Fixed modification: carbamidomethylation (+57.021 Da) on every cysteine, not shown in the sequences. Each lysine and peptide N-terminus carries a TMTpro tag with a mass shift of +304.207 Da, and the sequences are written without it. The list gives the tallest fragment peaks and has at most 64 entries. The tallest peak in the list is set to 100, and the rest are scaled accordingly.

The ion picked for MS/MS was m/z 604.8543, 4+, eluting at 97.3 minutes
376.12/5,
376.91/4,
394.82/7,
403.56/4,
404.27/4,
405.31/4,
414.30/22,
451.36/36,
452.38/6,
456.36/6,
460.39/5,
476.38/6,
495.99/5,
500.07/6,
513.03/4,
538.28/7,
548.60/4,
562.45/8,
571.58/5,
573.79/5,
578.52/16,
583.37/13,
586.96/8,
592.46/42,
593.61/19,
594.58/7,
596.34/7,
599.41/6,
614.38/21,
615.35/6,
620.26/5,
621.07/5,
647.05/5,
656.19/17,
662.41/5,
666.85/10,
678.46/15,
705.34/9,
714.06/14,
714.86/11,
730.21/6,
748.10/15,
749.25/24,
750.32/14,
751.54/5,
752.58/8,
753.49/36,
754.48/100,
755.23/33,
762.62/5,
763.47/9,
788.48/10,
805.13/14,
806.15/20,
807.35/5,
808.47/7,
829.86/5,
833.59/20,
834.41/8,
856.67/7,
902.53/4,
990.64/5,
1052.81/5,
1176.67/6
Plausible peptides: {"DTALTIAADKGHYK": "firm"}
Modifications: only the fixed ones | Cleavages seen: 11 of 13 | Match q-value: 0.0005
What each peak is: y1 (451.36); y2 (614.38); y4 (808.47); y6 2+ (678.46); y7 2+ (714.06); y8 2+ (749.25); y9 2+ (806.15); y10 2+ (856.67); b3 (592.46); b4 (705.34); b7 (990.64); b7 2+ (495.99); b9 (1176.67); b10 2+ (805.13); b11 2+ (833.59); b13 3+ (656.19); b5-H2O (788.48); y1 iso1 (452.38); b3 iso1 (593.61); y2 iso1 (615.35)

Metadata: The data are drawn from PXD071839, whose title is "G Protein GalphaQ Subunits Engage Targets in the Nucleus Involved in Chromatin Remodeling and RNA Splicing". The sample under study is from Homo sapiens. Experimental condition: strain: HEK293A; material: cells; extract: streptavidin pulldown of biotinylated proteins; multiplexed conditions: Galphaq(Q209L)-TurboID, Galphaq(wild type)-TurboID, TurboID-CaaX control. Proteolytic enzyme: trypsin. The peptide ions were fragmented by CID; the mass spectrometer was Orbitrap Fusion. Fragment tolerance: 0.5 m/z.